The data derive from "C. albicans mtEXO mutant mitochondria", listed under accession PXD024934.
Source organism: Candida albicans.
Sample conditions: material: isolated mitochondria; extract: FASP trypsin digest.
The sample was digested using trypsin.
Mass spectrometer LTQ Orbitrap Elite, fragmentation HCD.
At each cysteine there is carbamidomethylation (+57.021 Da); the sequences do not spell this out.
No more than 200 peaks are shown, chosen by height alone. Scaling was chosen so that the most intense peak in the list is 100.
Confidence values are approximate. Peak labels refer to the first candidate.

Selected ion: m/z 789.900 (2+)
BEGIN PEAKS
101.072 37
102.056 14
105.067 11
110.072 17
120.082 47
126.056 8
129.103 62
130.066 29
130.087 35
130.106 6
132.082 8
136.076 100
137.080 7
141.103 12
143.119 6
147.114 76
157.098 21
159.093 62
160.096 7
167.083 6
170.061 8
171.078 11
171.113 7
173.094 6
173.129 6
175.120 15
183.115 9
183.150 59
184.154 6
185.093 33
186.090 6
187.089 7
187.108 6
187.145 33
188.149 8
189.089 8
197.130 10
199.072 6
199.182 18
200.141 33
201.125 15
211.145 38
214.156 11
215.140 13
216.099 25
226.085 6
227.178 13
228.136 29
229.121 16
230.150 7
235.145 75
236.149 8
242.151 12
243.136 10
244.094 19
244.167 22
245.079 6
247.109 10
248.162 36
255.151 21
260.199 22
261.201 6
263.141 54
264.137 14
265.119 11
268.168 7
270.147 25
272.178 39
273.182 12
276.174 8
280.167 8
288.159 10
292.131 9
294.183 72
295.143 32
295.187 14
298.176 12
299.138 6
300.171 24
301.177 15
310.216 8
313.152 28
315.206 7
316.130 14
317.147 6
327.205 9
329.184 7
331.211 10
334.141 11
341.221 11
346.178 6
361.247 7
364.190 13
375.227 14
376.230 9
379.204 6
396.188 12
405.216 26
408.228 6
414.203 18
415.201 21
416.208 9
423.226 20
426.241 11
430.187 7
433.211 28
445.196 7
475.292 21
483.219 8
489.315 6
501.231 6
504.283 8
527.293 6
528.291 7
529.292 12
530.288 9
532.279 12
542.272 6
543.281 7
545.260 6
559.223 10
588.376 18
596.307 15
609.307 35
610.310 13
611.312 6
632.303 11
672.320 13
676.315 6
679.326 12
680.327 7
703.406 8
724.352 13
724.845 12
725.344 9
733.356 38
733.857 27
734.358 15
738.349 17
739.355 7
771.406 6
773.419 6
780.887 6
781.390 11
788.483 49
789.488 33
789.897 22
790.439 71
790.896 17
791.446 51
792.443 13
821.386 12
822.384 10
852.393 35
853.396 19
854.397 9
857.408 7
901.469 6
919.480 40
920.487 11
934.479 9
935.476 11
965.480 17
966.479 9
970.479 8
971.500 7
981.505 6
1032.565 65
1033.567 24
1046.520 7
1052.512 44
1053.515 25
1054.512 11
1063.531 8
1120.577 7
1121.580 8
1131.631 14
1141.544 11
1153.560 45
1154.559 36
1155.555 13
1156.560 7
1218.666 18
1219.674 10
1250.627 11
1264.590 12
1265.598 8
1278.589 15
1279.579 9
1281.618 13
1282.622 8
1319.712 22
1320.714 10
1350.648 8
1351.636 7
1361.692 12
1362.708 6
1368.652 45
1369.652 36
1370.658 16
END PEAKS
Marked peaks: y1 at 147.114, y2 at 294.183, y3 at 423.226, y4 at 609.307, y5 at 738.349, y6 at 852.393, y7 at 965.480, y8 at 1052.512, y9 at 1153.560, y10 at 1281.618, y11 at 1368.652, y12^2 at 733.356, b2 at 211.145, b3 at 298.176, b4 at 426.241, y1-H2O at 129.103, y1-NH3 at 130.087, y2-H2O at 276.174, y3-H2O at 405.216, y10-NH3 at 1264.590, y10-H2O^2 at 632.303, y11-H2O at 1350.648, y11-NH3^2 at 676.315, y12-H2O^2 at 724.352, y12-NH3^2 at 724.845, b3-H2O at 280.167, b4-H2O at 408.228, b6-H2O at 596.307, a2 at 183.150, parent-H2O^2 at 780.887, parent-NH3^2 at 781.390, parent^2 at 789.897, PSQ-H2O internal at 295.143, SQT-H2O internal at 299.138, PSQ internal at 313.152, SQT internal at 317.147, PSQT internal at 414.203, PSQTS internal at 501.231, imm Q at 101.072, imm E at 102.056, imm F at 120.082, imm W at 159.093, y1-H2O M+1 at 130.106, imm W M+1 at 160.096, a2 M+1 at 184.154, y2 M+1 at 295.187, y4 M+1 at 610.310, y4 M+2 at 611.312, y12-NH3^2 M+1 at 725.344, y12^2 M+1 at 733.857, y12^2 M+2 at 734.358, y5 M+1 at 739.355, y6 M+1 at 853.396, y6 M+2 at 854.397, y7 M+1 at 966.479, y8 M+1 at 1053.515, y8 M+2 at 1054.512, y9 M+1 at 1154.559, y9 M+2 at 1155.555, y9 M+3 at 1156.560, y10-NH3 M+1 at 1265.598, y10 M+1 at 1282.622, y11 M+1 at 1369.652, y11 M+2 at 1370.658
ID: LPSQTSINEWEFK, probability 0.99
Molecular formula: C72H107N17O23 | Cleavages seen: 12 of 12 | Organism: Candida albicans | Precursor neutral mass: 1577.785 Da